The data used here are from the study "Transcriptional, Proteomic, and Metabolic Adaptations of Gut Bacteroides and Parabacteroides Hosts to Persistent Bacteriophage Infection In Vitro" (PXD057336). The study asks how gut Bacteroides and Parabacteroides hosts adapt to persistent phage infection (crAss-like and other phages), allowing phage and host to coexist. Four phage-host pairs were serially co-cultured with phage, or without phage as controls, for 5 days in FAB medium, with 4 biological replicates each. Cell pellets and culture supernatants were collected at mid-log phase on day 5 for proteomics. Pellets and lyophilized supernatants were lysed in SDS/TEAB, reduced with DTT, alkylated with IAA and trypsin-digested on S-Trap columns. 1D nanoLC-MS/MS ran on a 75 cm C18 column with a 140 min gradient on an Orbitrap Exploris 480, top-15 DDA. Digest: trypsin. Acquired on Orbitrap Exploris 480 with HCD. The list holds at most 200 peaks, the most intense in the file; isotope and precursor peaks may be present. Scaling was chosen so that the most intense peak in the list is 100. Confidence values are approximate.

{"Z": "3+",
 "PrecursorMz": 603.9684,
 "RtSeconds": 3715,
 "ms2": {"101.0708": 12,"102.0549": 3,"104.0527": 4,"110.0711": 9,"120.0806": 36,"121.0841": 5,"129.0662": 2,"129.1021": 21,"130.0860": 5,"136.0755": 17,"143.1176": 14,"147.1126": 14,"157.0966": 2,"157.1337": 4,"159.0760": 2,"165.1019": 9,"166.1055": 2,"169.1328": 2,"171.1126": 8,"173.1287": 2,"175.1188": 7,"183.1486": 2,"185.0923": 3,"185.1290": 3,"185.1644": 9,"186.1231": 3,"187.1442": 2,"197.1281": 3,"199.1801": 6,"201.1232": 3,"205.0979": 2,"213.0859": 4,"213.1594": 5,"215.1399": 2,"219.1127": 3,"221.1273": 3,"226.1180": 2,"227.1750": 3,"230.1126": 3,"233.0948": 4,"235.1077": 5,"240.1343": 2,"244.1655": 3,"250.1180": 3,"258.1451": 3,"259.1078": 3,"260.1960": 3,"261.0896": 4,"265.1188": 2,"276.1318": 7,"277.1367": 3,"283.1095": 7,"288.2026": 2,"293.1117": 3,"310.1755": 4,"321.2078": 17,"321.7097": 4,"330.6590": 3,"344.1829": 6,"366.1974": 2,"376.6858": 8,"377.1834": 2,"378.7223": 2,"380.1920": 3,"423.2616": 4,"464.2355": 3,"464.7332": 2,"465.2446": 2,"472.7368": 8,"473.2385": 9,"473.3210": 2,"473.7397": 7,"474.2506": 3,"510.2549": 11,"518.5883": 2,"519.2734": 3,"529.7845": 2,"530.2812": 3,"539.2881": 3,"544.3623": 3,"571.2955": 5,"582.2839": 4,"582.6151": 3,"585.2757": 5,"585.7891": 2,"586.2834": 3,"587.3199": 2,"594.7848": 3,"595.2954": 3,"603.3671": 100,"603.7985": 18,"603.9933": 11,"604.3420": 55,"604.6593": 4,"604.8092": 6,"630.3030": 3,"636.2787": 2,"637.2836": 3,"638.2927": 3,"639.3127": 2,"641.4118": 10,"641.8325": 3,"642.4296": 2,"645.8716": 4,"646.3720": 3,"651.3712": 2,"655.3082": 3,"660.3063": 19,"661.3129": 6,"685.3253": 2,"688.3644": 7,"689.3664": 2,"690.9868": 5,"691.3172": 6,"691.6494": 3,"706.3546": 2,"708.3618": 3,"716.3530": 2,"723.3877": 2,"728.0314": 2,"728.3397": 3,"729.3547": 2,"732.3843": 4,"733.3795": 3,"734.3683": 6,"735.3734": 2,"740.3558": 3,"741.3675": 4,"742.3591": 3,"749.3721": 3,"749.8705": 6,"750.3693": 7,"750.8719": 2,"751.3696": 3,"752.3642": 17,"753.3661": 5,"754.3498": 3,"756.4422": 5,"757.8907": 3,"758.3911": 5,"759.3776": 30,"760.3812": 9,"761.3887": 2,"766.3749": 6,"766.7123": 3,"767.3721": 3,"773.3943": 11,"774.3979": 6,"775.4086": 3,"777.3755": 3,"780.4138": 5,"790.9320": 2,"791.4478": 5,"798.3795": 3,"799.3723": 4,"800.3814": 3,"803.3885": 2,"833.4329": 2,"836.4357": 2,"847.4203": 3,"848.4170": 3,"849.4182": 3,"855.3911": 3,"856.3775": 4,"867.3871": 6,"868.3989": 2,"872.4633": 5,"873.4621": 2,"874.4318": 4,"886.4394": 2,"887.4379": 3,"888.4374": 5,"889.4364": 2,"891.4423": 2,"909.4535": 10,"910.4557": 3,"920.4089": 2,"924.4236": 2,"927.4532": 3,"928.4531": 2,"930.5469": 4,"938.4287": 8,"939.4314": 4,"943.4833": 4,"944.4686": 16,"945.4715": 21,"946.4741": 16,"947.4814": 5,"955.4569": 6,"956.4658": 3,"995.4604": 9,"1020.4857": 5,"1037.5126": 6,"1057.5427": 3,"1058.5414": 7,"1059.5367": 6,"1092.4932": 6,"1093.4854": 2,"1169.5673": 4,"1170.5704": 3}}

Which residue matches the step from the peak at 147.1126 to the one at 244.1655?
Gap 97.0529: proline (P), residue mass 97.0528.

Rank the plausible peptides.
QRPYDVIADPTM(ox)YPK [0.99]

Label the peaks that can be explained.
147.1126 is y1, 244.1655 is y2, 655.3082 is y5, 752.3642 is y6, 376.6858 is y6^2, 867.3871 is y7, 938.4287 is y8, 660.3063 is b5, 330.6590 is b5^2, 759.3776 is b6, 380.1920 is b6^2, 872.4633 is b7, 129.1021 is y1-H2O, 130.0860 is y1-NH3, 688.3644 is y6-CH4SO, 803.3885 is y7-CH4SO, 874.4318 is y8-CH4SO, 920.4089 is y8-H2O, 741.3675 is b6-H2O, 101.0708 is a1, 104.0527 is immonium M, 136.0755 is immonium Y, 661.3129 is b5 M+1, 689.3664 is y6-CH4SO M+1, 753.3661 is y6 M+1, 760.3812 is b6 M+1, 761.3887 is b6 M+2, 873.4621 is b7 M+1, 939.4314 is y8 M+1
Apparently also in the isolation window: GLQEEDILYK, 2+, precursor 604.32. Ions: 171.1126 is b2, 310.1755 is y2, 423.2616 is y3, 651.3712 is y5, 780.4138 is y6, 909.4535 is y7, 1037.5126 is y8